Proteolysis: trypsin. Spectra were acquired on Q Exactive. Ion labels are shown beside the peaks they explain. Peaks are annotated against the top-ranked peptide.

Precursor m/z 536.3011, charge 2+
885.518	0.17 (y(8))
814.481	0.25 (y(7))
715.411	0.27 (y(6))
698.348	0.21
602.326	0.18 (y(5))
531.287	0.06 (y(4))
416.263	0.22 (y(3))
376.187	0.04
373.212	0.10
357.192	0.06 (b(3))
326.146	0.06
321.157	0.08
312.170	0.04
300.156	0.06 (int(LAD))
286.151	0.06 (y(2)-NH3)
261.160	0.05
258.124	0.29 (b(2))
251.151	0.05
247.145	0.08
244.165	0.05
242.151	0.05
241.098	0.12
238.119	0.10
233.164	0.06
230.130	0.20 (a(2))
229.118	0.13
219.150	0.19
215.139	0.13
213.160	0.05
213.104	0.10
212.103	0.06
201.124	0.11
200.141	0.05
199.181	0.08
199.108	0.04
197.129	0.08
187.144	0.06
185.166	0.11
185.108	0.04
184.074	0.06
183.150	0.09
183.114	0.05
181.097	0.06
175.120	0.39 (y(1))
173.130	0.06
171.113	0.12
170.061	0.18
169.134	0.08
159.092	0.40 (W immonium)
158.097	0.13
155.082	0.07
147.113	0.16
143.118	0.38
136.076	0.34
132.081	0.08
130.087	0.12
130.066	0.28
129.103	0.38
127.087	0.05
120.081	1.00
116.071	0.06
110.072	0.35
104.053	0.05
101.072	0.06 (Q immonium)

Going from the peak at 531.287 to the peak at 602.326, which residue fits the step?
Between the peaks lies a gap of 71.039, matching alanine (A), for which the residue mass is 71.037.

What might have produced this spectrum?
* WAVLADLQR [99%]

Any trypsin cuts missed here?
Missed cleavages: none.